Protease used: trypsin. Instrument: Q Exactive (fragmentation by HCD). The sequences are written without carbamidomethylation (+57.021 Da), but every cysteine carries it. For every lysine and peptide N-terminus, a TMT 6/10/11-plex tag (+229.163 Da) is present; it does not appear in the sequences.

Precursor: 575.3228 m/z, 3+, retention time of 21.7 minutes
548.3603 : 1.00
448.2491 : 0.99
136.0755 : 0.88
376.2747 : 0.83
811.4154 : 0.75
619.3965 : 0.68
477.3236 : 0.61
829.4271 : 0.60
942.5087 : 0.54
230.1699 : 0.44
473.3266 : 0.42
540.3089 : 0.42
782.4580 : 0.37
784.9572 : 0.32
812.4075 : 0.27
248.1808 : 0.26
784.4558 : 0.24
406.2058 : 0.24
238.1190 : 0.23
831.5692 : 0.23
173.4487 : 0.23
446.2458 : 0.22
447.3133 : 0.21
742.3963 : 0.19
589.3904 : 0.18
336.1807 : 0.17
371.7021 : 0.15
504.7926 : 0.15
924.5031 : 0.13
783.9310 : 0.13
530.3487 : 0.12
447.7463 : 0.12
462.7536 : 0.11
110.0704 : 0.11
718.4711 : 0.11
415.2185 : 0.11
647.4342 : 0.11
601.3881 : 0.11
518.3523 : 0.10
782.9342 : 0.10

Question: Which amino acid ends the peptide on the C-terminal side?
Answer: Lysine, K.

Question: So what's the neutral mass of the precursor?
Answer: With 1.00728 as the proton mass, (m/z − 1.00728) × 3 = 1722.947 Da.

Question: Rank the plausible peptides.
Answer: TDQPASLYAATK
P(correct): 0.99

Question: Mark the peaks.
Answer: 548.3603 is y3, 136.0755 is imm Y, 376.2747 is y1, 811.4154 is b6-18, 619.3965 is y4, 477.3236 is y2, 829.4271 is b6, 942.5087 is b7, 230.1699 is cleaved tag, 782.4580 is y5, 812.4075 is b6-17, 446.2458 is b2, 742.3963 is b5, 924.5031 is b7-18, 530.3487 is y3-18, 601.3881 is y4-18

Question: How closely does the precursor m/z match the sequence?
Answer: Theoretical m/z = 575.3259, thus error = -5.3 ppm.

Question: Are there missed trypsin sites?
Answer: No, none.

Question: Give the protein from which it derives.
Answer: UDP-glucuronate 4-epimerase 1 (GAE1, Q9M0B6), residues 232 to 243 (shared; other genes: 9).